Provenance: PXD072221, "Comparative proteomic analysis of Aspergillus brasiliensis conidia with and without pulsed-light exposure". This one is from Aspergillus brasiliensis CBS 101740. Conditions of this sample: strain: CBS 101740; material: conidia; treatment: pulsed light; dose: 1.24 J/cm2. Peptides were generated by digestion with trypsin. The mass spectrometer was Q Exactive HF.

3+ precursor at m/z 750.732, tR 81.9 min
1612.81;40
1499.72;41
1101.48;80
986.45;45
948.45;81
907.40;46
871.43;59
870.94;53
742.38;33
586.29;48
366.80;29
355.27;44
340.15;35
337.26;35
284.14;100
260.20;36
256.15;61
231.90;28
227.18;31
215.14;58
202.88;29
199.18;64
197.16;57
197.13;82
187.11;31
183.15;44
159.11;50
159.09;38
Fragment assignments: 159.09 -> W immonium, 337.26 -> b3-H2O+, 355.27 -> b3+, 742.38 -> y5+, 948.45 -> y15++, 986.45 -> y7+, 1101.48 -> y8+, 1499.72 -> y12+, 1612.81 -> y13+
Proposed sequence: KLLPWLDGLLDEDERYFK
Conf.: probable, 90%
Matched intensity: 32% | Bond coverage: 6 of 17 | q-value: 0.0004 | Source protein: Fructose-bisphosphate aldolase (ASPBRDRAFT_115671, A0A1L9UX01) | Residues: 115-132